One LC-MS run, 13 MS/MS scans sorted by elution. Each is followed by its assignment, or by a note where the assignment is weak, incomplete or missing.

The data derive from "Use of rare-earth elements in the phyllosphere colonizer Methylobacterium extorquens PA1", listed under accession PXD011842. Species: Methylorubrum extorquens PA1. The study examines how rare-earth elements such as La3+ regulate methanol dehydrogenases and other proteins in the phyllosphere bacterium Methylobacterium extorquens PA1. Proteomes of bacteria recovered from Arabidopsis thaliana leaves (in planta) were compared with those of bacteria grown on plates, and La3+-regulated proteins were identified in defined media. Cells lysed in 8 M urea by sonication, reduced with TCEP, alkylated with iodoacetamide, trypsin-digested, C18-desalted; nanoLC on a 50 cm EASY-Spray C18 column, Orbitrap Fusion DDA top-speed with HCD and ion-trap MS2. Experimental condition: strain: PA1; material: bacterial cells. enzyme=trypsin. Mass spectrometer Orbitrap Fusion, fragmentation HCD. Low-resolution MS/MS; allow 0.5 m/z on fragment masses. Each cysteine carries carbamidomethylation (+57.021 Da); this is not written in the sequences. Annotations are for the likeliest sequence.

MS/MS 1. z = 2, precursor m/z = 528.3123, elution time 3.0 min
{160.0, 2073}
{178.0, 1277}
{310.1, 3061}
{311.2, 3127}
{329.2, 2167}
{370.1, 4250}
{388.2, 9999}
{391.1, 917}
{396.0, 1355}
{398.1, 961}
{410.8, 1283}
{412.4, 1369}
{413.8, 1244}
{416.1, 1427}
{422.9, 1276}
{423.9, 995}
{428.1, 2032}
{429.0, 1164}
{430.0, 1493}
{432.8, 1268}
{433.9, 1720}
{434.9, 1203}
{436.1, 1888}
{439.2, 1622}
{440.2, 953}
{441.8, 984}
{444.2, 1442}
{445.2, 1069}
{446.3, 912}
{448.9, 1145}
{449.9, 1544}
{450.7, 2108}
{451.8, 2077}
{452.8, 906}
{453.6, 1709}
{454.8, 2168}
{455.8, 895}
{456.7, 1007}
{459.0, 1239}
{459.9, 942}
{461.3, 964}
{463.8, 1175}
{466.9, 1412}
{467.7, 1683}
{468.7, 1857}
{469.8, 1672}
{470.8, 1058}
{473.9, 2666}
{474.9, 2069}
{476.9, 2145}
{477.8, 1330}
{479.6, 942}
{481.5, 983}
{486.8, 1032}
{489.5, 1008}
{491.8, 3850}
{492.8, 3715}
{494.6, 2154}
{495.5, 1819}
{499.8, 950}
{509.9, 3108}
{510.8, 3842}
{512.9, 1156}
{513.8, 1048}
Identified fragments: nothing assigned
Candidate peptides: unknown

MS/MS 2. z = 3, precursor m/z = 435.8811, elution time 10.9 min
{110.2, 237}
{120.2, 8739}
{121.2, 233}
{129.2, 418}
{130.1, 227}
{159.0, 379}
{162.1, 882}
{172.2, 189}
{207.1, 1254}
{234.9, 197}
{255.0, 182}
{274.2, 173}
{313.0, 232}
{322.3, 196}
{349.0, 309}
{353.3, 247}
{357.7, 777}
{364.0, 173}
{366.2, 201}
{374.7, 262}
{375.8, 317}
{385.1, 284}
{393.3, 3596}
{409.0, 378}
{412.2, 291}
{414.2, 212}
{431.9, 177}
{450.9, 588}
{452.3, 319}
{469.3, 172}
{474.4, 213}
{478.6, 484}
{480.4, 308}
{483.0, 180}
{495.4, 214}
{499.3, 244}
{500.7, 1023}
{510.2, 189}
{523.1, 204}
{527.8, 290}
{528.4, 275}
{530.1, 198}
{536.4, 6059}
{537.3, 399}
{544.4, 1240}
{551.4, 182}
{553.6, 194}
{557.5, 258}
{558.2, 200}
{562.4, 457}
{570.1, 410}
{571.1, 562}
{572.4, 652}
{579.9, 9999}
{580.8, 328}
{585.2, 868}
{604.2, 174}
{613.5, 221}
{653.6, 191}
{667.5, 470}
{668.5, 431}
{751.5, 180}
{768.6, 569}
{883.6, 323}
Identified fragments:
414.2,y4
393.3,y8++
450.9,y9++
536.4,y11++
579.9,y12++
207.1,a2
120.2,immonium F
Candidate peptides: {"FSGNDTGGRRPAA": 0.90}
Elemental formula: C53H84N20O19
Theoretical neutral mass: 1304.6222 Da
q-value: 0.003
Organism: Methylorubrum extorquens

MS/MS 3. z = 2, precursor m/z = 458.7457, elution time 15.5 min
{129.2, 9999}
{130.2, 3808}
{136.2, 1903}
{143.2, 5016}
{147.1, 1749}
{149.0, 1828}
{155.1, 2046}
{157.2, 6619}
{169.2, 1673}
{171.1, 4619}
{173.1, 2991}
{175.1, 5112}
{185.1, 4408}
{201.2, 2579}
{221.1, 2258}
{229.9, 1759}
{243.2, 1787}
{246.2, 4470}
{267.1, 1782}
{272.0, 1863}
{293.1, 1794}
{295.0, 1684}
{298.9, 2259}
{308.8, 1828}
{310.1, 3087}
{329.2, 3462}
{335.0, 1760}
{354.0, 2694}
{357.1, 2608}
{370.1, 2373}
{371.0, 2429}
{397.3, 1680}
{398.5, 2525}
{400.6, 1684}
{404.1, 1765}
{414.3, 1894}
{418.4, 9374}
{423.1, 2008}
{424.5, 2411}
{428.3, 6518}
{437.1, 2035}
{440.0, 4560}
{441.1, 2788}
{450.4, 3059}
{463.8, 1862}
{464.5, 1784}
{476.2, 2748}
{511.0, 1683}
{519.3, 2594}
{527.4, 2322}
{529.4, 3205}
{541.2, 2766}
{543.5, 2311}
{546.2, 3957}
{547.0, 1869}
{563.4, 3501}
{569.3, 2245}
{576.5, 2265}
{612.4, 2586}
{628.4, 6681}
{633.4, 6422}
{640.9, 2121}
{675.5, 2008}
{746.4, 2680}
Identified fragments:
175.1,y1
246.2,y2
546.2,y5
633.4,y6
746.4,y7
171.1,b2
157.2,y1-H2O
143.2,a2
Candidate peptides: {"AVLSQGDAR": 0.95}
Elemental formula: C37H65N13O14
Theoretical neutral mass: 915.4774 Da
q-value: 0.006
Organism: Methylorubrum extorquens

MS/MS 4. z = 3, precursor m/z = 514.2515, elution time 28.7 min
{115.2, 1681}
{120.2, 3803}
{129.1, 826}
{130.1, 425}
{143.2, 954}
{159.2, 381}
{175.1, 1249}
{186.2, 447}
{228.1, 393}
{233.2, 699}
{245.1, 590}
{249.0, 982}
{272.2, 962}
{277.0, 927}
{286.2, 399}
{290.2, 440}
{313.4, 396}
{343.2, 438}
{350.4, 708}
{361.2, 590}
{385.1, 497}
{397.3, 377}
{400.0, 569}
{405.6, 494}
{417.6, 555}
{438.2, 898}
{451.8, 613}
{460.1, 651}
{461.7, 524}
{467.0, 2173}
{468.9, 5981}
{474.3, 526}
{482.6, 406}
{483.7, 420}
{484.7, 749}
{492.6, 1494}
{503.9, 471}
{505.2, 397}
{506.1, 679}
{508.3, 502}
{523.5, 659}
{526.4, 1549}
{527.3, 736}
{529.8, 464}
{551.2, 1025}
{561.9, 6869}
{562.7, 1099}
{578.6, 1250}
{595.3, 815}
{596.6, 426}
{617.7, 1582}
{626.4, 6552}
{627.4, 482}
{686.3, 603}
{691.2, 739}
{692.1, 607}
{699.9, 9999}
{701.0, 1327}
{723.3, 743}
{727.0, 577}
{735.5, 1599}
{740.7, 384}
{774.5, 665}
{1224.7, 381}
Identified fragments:
175.1,y1
361.2,y2
595.3,y4
723.3,y5
468.9,y7++
526.4,y8++
561.9,y9++
626.4,y10++
699.9,y11++
467.0,y11+++
735.5,y12++
143.2,b2
290.2,b3
343.2,y2-H2O
272.2,b3-H2O
115.2,a2
617.7,y10-H2O++ or y10-NH3++
120.2,immonium F
159.2,immonium W
Candidate peptides: {"AAFEADGRQPHWR": 0.99}
Elemental formula: C68H97N23O19
Theoretical neutral mass: 1539.7331 Da
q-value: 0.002
Organism: Methylorubrum extorquens

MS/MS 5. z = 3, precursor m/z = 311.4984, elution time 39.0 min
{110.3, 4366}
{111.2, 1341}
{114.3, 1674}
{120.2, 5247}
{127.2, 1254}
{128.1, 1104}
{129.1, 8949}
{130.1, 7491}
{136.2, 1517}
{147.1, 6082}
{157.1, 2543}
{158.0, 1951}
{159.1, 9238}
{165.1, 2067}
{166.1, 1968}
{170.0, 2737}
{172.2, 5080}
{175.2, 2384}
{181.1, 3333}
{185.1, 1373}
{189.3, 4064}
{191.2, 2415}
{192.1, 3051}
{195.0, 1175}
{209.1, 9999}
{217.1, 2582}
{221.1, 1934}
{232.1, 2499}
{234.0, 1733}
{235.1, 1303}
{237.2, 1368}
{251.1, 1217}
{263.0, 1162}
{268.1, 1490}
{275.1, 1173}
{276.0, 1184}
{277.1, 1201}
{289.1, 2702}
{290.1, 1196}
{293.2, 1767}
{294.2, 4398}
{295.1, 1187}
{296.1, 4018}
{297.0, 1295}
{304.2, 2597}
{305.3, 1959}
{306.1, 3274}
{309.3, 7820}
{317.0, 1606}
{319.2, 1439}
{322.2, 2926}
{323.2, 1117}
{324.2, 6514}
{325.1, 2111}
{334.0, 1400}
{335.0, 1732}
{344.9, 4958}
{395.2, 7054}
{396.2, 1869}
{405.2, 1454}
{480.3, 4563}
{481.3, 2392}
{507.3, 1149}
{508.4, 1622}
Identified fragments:
147.1,y1
294.2,y2
480.3,y3
309.3,y4++
344.9,y5++
129.1,y1-H2O
217.1,a2
110.3,immonium H
120.2,immonium F
159.1,immonium W
Candidate peptides: {"MIAHWFK": 0.95}
Elemental formula: C46H65N11O8S
Theoretical neutral mass: 931.4738 Da
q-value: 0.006

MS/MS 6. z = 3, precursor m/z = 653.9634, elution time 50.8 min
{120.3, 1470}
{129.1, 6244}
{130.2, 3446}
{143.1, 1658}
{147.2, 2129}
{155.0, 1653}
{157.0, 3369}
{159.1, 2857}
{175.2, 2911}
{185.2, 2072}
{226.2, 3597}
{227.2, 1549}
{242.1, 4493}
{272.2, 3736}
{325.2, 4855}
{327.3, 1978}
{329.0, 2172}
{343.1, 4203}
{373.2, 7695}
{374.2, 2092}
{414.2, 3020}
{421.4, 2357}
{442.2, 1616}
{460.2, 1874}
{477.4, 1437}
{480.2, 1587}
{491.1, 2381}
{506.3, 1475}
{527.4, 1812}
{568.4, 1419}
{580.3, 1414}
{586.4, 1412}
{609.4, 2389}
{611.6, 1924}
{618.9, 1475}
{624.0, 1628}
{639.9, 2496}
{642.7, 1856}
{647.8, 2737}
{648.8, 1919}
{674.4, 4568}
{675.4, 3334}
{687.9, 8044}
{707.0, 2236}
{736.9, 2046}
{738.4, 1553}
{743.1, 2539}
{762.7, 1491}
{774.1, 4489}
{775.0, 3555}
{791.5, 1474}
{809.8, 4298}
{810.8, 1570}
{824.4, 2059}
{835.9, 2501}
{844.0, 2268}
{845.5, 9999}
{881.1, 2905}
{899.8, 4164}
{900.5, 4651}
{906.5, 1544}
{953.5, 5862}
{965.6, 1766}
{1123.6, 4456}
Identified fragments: nothing assigned
Candidate peptides: no reliable match

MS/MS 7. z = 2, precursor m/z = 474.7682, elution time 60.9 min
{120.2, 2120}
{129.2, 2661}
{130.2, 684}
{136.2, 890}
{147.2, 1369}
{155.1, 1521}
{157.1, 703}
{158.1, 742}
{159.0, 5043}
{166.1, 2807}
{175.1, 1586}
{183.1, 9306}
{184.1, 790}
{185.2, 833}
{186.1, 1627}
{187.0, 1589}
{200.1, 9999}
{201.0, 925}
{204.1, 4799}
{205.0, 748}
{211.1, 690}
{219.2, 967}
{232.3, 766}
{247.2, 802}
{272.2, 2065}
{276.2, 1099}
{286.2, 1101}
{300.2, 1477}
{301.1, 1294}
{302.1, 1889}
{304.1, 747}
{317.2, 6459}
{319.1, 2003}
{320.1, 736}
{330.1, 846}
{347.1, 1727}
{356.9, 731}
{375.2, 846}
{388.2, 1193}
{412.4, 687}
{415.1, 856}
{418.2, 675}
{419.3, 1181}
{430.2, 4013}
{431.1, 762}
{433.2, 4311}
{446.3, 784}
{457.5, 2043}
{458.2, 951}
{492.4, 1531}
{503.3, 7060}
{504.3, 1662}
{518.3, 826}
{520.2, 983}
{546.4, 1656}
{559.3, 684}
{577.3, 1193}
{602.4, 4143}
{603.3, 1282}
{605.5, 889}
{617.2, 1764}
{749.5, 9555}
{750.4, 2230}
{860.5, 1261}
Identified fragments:
147.2,y1
204.1,y2
317.2,y3
503.3,y4
602.4,y5
749.5,y6
375.2,y6++
200.1,b2
347.1,b3
446.3,b4
186.1,y2-H2O
300.2,y3-NH3
183.1,b2-NH3
330.1,b3-NH3
319.1,a3
418.2,a4
120.2,immonium F
159.0,immonium W
504.3,y4 13C
603.3,y5 13C
750.4,y6 13C
Candidate peptides: {"AQFVWLGK": 0.90}
Elemental formula: C47H69N11O10
Theoretical neutral mass: 947.5229 Da

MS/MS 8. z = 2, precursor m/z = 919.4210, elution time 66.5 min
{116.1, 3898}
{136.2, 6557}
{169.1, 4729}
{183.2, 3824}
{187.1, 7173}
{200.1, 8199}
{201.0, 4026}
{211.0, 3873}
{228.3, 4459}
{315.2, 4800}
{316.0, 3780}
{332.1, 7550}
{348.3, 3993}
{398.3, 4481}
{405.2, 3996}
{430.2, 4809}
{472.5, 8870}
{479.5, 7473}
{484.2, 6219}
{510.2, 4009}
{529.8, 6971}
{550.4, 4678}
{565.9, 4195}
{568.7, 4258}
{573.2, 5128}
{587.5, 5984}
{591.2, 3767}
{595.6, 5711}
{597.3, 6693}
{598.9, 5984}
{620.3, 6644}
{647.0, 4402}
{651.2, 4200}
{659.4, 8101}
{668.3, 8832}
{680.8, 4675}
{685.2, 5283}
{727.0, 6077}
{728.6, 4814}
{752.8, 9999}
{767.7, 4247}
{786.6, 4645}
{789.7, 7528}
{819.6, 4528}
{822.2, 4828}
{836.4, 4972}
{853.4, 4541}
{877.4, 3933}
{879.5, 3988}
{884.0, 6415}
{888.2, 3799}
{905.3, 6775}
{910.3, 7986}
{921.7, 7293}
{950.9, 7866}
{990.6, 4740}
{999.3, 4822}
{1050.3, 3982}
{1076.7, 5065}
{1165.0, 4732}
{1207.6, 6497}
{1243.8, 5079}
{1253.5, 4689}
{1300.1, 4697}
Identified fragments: nothing assigned
Candidate peptides: unassigned

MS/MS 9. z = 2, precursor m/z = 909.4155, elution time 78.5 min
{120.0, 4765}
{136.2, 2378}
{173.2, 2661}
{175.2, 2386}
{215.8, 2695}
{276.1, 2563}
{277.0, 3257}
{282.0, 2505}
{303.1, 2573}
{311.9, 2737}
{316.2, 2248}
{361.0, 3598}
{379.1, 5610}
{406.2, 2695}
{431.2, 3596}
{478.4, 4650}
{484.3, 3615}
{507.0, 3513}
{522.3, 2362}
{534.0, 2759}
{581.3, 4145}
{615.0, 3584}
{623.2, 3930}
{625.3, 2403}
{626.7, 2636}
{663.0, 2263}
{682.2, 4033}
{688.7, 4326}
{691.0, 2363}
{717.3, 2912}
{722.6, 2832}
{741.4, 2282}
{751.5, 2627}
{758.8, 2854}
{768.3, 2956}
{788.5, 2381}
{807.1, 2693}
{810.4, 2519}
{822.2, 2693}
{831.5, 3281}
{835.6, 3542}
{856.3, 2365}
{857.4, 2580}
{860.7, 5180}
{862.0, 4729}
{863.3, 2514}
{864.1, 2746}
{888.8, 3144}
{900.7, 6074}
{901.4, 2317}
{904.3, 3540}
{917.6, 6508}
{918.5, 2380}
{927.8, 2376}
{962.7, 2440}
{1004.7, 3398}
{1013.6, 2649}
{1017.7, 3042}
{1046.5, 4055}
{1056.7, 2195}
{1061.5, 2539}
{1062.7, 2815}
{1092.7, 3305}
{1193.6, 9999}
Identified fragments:
175.2,y1
788.5,y7
917.6,y8
1046.5,y9
1193.6,y10
379.1,b3
625.3,b5
901.4,b7
361.0,b3-H2O
900.7,parent-H2O++
120.0,immonium F
918.5,y8 13C
Candidate peptides: {"CMSFVFEESGDQIIR": 0.80}

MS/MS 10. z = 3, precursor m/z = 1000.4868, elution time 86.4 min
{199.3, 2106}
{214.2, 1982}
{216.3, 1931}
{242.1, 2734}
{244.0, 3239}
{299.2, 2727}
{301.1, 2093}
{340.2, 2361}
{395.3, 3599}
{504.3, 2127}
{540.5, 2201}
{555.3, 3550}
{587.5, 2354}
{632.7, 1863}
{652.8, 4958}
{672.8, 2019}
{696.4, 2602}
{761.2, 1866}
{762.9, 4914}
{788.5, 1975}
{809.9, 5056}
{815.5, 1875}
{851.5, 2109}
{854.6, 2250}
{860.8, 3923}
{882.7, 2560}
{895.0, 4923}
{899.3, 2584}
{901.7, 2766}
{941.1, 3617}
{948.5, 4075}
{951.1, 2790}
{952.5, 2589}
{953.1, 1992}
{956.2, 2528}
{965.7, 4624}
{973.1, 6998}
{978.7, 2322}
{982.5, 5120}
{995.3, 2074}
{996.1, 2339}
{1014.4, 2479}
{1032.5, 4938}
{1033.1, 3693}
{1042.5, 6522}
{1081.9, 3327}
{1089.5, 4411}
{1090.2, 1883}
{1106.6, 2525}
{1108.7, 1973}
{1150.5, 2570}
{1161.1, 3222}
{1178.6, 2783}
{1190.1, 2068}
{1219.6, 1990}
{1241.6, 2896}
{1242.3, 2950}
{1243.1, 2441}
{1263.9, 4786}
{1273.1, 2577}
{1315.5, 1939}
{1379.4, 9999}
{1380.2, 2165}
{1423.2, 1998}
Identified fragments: nothing assigned
Candidate peptides: no confident match

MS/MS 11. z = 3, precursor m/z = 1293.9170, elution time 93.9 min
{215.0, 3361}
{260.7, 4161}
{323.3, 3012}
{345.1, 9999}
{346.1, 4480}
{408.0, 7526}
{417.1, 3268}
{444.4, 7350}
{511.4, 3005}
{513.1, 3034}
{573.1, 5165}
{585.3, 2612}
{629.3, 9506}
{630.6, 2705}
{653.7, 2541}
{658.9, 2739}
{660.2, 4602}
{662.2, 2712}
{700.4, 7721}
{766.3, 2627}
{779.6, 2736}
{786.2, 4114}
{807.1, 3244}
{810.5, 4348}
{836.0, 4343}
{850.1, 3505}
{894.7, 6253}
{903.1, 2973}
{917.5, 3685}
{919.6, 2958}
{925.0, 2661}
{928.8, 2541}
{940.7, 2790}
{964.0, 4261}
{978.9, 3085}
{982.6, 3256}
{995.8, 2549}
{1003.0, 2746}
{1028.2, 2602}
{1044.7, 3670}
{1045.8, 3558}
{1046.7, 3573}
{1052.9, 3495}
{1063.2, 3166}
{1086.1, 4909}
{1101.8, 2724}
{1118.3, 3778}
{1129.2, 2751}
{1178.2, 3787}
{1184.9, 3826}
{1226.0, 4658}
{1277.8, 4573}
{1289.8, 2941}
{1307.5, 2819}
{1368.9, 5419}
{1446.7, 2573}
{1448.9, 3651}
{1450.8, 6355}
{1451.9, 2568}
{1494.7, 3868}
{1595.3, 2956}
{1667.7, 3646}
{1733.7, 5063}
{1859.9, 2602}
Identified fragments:
345.1,y3
444.4,y4
629.3,y6
700.4,y7
1044.7,y10
1446.7,y13
1063.2,y29+++
417.1,b4
1003.0,b17++
Candidate peptides: {"GVMELYISDHPLDCLTCAANGDCELQDTAGQVGLR via the M+1 peak": 0.80}

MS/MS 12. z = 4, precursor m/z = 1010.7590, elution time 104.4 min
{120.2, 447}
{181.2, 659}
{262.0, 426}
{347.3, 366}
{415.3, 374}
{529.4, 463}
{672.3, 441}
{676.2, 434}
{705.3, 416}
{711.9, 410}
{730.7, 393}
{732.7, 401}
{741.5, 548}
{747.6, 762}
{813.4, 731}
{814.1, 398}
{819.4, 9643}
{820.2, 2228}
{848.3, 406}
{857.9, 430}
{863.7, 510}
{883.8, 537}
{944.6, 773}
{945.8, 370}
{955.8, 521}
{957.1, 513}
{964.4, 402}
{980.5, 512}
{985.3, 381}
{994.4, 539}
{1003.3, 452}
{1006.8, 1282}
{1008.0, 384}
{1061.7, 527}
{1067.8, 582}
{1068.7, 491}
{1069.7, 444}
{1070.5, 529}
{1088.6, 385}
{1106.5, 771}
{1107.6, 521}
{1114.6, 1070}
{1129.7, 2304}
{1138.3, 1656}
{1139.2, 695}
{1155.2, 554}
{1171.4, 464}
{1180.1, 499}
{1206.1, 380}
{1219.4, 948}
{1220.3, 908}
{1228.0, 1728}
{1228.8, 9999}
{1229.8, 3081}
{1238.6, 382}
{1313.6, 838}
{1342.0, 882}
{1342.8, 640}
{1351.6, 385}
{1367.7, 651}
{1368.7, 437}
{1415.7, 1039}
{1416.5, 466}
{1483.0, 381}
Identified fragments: nothing assigned
Candidate peptides: no confident match

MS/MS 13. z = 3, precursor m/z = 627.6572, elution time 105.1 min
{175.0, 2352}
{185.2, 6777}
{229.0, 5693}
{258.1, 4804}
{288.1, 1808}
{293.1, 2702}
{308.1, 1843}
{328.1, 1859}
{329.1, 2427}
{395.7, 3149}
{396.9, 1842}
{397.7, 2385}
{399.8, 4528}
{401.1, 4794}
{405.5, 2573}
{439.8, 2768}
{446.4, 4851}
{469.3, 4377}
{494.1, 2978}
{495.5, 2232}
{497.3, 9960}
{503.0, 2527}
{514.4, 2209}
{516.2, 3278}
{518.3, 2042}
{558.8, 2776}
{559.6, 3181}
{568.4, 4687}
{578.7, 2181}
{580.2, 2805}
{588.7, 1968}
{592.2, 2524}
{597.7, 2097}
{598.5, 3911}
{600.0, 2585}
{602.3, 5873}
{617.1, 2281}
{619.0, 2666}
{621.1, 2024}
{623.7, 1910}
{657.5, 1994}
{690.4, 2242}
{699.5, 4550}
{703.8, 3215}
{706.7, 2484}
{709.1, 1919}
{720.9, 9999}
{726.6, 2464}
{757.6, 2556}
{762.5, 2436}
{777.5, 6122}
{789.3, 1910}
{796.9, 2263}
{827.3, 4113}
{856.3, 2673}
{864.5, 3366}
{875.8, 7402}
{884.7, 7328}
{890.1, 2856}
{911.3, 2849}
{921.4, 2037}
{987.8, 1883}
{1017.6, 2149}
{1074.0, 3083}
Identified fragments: nothing assigned
Candidate peptides: no confident match